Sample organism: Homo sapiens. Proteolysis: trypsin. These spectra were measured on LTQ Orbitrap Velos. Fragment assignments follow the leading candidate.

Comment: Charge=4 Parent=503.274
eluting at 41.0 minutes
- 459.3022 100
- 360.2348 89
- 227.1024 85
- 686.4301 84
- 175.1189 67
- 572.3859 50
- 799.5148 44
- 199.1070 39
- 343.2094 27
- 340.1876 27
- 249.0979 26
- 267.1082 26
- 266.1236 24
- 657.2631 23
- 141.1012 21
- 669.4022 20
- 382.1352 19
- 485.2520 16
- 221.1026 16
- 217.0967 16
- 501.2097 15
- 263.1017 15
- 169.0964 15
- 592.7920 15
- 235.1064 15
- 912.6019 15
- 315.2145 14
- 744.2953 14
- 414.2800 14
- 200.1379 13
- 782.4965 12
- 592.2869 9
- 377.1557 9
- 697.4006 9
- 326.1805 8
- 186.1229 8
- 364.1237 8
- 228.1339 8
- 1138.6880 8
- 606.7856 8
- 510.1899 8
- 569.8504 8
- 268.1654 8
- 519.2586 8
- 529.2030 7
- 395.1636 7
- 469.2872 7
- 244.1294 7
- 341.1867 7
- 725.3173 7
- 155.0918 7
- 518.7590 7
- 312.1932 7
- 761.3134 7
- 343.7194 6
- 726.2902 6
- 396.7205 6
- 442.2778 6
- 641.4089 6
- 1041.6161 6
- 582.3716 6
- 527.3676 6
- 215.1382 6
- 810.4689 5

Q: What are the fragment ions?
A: 175.12 [y1+], 199.11 [internal PE-CO], 200.14 [internal LN-CO], 227.10 [internal PE], 228.13 [internal LN], 235.11 [a2+], 249.10 [internal EH-H2O], 263.10 [b2+], 266.12 [internal HQ], 267.11 [internal EH], 340.19 [internal PEI], 343.21 [y2-NH3+], 343.72 [y5++], 360.23 [y2+], 364.12 [internal DEH-H2O], 382.14 [internal DEH], 442.28 [y3-NH3+], 459.30 [y3+], 501.21 [a4+], 510.19 [internal DEHQ], 529.20 [b4+], 569.85 [y9++], 572.39 [y4+], 657.26 [b5+], 669.40 [y5-NH3+], 686.43 [y5+], 726.29 [b6-H2O+], 744.30 [b6+], 799.51 [y6+], 912.60 [y7+], 1138.69 [y9+]

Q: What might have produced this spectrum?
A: FDEHQSKPEILNLVK[Carbamidomethyl]R
Certainty: very likely

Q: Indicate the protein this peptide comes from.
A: Collagen alpha-3(VI) chain (COL6A3, P12111), residues 890 to 905.

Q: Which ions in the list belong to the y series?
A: y1, y2, y3, y4, y5, y6, y7 and y9.

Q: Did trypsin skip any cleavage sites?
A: Count: 0.

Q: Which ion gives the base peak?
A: That peak, m/z 459.3022, is y3+: the last 3 residues (VKR), charge 1+.